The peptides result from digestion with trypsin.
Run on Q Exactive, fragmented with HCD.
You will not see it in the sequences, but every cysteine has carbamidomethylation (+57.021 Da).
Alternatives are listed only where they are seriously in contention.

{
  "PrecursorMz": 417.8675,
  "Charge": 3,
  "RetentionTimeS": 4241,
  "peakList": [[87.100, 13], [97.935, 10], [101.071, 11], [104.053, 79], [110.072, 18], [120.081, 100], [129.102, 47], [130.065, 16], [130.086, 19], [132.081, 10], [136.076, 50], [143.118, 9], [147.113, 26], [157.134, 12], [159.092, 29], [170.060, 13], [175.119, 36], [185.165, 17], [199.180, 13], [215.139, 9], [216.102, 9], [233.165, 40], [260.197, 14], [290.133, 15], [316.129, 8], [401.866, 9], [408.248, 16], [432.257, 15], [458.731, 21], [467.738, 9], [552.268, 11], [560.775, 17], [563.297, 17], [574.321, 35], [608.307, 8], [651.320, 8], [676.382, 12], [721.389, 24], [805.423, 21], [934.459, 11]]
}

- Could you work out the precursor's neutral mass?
  First m/z − 1.00728, then × 3: 1250.581 Da.

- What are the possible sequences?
  MWEEIMKER
How sure: secure
Other possibilities: none found

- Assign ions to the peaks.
  104.053 imm. M, 159.092 imm. W, 175.119 y1, 290.133 a2, 432.257 y3, 458.731 y7-H2O++, 467.738 y7++, 552.268 y8-NH3++, 560.775 y8++, 563.297 y4, 676.382 y5, 805.423 y6, 934.459 y7

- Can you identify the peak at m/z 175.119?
  m/z 175.119 is due to y1, that is, the last residue (R), charge 1+.

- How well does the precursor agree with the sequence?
  Error in ppm: +1.5 (calculated m/z 417.8669).